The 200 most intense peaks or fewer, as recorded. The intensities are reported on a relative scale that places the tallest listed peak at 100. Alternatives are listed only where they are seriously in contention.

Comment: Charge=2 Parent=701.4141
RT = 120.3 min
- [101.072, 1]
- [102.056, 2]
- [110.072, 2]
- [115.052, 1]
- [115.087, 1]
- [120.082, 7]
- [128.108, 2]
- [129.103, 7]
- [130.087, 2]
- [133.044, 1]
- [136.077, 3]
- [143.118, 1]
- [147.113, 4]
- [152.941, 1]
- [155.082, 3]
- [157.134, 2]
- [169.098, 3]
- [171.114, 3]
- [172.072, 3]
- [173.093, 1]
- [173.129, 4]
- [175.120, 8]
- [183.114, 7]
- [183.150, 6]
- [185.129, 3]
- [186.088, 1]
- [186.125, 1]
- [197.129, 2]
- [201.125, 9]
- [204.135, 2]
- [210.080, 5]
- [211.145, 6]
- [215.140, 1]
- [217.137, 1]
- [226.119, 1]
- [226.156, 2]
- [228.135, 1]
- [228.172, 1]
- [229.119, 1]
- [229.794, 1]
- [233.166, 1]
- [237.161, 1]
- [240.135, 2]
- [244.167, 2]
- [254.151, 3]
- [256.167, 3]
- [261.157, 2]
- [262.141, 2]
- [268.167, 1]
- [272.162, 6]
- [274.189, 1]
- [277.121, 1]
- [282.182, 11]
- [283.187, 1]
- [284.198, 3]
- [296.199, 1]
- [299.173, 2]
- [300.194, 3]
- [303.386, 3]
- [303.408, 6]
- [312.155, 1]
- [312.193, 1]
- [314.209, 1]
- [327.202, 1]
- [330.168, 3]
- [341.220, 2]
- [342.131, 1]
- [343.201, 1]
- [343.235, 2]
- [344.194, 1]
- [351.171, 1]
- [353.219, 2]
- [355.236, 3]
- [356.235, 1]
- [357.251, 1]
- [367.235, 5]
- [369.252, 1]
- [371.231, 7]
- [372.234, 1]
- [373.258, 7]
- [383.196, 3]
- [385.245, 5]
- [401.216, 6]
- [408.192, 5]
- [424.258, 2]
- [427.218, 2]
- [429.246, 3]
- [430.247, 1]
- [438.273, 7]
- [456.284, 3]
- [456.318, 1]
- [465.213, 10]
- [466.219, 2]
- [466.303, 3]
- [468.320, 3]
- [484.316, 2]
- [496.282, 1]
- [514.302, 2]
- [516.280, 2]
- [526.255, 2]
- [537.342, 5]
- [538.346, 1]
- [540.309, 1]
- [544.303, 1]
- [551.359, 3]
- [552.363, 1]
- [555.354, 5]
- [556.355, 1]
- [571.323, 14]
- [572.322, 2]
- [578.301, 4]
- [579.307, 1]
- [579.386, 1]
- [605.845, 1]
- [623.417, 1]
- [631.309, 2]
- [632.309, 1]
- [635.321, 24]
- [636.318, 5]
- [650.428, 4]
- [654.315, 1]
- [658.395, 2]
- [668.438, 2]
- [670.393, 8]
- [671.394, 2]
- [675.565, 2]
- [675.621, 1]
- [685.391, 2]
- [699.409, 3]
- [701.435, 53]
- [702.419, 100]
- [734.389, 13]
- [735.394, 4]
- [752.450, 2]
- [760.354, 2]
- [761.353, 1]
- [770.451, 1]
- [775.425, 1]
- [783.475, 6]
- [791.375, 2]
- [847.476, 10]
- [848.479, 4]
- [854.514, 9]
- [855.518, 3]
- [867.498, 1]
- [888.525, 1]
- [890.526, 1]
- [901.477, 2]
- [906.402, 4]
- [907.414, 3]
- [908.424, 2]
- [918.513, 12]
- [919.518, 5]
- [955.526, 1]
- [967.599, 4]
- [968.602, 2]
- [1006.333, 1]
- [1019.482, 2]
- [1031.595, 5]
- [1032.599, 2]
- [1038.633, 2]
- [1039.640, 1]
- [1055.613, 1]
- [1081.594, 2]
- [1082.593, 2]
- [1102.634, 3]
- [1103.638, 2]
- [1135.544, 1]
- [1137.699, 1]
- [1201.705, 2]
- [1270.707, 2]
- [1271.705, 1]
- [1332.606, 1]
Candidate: VTVALALVGIGGM(+15.99)GK, probability 99%
Modifications: oxidation on M13
Calculated mass: 1400.8061 Da
Error: +5.4 ppm
Share of listed intensity explained: 45%
Cleavages seen: 13 of 14
Organism: Drosophila melanogaster
Measured neutral mass: 1400.814 Da
Order not fixed by the main ion series: V1-T2
Ions assigned: 147.113 = y_1, 204.135 = y_2, 351.171 = y_3, 408.192 = y_4, 465.213 = y_5, 578.301 = y_6, 635.321 = y_7, 734.389 = y_8, 847.476 = y_9, 918.513 = y_10, 1031.595 = y_11, 1102.634 = y_12, 1201.705 = y_13, 201.125 = b_2, 300.194 = b_3, 371.231 = b_4, 484.316 = b_5, 555.354 = b_6, 668.438 = b_7, 129.103 = y_1-H2O, 130.087 = y_1-NH3, 186.125 = y_2-H2O, 344.194 = y_4-CH4SO, 401.216 = y_5-CH4SO, 514.302 = y_6-CH4SO, 571.323 = y_7-CH4SO, 670.393 = y_8-CH4SO, 783.475 = y_9-CH4SO, 854.514 = y_10-CH4SO, 901.477 = y_10-NH3, 967.599 = y_11-CH4SO, 1038.633 = y_12-CH4SO, 1137.699 = y_13-CH4SO, 183.114 = b_2-H2O, 282.182 = b_3-H2O, 353.219 = b_4-H2O, 466.303 = b_5-H2O, 537.342 = b_6-H2O, 650.428 = b_7-H2O, 173.129 = a_2, 343.235 = a_4, 456.318 = a_5, 115.052 = int. GG, 143.118 = int. VA-CO, 157.134 = int. AL-CO, 171.114 = int. VA, 185.129 = int. AL, 228.135 = int. GIG, 254.151 = int. TVA-H2O, 256.167 = int. ALA, 272.162 = int. TVA, 284.198 = int. VAL, 327.202 = int. VGIG, 341.220 = int. ALVG, 355.236 = int. VALA, 369.252 = int. ALAL, 385.245 = int. TVAL, 283.187 = b_3-H2O iso1, 372.234 = b_4 iso1, 466.219 = y_5 iso1, 538.346 = b_6-H2O iso1, 556.355 = b_6 iso1, 572.322 = y_7-CH4SO iso1, 579.307 = y_6 iso1, 671.394 = y_8-CH4SO iso1, 735.394 = y_8 iso1, 848.479 = y_9 iso1, 855.518 = y_10-CH4SO iso1, 919.518 = y_10 iso1, 968.602 = y_11-CH4SO iso1, 1032.599 = y_11 iso1, 1039.640 = y_12-CH4SO iso1, 1103.638 = y_12 iso1

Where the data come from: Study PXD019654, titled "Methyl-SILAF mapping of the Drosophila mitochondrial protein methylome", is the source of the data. Organism(s): Drosophila melanogaster. The digestion used trypsin. The fragmentation method was HCD.